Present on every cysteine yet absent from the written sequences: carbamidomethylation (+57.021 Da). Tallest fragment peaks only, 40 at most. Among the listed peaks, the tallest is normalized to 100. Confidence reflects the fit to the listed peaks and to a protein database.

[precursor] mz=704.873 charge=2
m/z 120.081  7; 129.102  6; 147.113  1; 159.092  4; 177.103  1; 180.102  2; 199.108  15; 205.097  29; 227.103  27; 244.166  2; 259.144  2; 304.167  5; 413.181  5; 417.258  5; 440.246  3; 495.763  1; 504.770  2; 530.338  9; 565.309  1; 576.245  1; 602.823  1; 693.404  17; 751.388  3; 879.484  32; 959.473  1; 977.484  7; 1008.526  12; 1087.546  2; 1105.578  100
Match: FGVPEWYLNRK
Probability correct: 99%
Alternatives: none
Elemental formula: C68H97N17O16 | Calculated monoisotopic mass: 1407.7299 Da | Matched intensity: 93% | From protein: Small ribosomal subunit protein uS13 (rps13p, A0A060HPB0) | Observed mass: 1407.731 Da | Order not fixed by the main ion series: F1-G2, N9-R10
Fragment assignments: 120.081 imm(F), 129.102 y1-H2O, 147.113 y1, 159.092 imm(W), 177.103 a2, 199.108 internal PE-CO, 205.097 b2, 227.103 internal PE, 304.167 b3, 413.181 internal PEW, 417.258 y3, 440.246 y6²⁺, 495.763 y7-H2O²⁺, 504.770 y7²⁺, 530.338 y4, 576.245 internal PEWY, 602.823 y9²⁺, 693.404 y5, 879.484 y6, 1008.526 y7, 1105.578 y8

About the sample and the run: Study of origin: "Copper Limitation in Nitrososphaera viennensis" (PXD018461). The biological material was derived from Nitrososphaera viennensis EN76. Recorded for this sample: strain: EN76; material: cells; treatment: copper limitation (TETA chelator); time: 13 days; extract: TRIzol protein extract. Proteolytic enzyme: trypsin. The spectra were recorded on Q Exactive Plus. The software merged each recognised isotope cluster into one peak at charge 1.